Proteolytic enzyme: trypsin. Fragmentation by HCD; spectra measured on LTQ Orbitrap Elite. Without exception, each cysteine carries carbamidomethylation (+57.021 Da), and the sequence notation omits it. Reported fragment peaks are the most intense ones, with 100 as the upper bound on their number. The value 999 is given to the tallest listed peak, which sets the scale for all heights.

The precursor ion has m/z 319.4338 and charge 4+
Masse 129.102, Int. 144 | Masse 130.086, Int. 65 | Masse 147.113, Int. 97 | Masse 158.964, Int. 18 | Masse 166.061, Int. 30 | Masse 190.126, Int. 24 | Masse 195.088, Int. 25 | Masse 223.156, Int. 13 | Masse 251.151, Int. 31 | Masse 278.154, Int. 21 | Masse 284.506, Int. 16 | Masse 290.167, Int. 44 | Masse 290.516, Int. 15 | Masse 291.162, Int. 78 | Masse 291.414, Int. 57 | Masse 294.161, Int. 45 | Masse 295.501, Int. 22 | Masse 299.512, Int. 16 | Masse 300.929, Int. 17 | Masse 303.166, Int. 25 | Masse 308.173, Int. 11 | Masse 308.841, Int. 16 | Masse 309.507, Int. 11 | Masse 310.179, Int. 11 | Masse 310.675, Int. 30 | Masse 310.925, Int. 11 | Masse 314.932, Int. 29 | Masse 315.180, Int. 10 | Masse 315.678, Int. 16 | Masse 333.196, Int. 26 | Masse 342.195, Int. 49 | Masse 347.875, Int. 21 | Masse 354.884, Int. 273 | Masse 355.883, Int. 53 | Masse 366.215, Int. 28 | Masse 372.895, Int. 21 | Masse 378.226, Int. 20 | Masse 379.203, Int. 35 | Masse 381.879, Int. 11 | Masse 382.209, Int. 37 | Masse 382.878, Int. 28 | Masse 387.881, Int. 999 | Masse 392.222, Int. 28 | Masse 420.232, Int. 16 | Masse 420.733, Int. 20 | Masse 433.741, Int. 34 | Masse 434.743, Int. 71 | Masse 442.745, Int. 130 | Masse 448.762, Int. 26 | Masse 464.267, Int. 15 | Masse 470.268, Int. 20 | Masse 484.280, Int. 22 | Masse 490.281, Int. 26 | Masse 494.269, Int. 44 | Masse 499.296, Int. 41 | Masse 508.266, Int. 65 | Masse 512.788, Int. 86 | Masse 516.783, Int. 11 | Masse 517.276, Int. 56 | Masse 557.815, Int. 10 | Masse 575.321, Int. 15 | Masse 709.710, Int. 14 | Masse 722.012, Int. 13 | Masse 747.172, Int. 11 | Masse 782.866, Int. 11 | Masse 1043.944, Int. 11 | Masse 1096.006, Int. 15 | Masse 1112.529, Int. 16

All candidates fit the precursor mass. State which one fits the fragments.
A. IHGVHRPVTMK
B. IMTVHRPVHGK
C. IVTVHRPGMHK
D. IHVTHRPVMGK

IHGVHRPVTMK, candidate A. b and y ions that find a matching peak: 17 for A, 2 for B, 2 for C and 5 for D.

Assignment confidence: firm, 99%
Ion assignments: 129.10 -> y1-H2O+; 130.09 -> y1-NH3+; 147.11 -> y1+; 195.09 -> int. HG; 223.16 -> a2+; 251.15 -> b2+; 278.15 -> y2+; 290.17 -> y7+++; 291.16 -> y10++++; 291.41 -> y10++++ iso1; 299.51 -> b8+++; 308.17 -> b3+; 314.93 -> parent-H2O++++; 315.18 -> parent-NH3++++; 333.20 -> b9+++; 342.20 -> y9+++; 366.22 -> y6++; 379.20 -> y3+; 387.88 -> y10+++; 434.74 -> y7++; 448.76 -> b8++; 484.28 -> y8++; 490.28 -> b9-H2O++; 499.30 -> b9++; 512.79 -> y9++; 575.32 -> y5+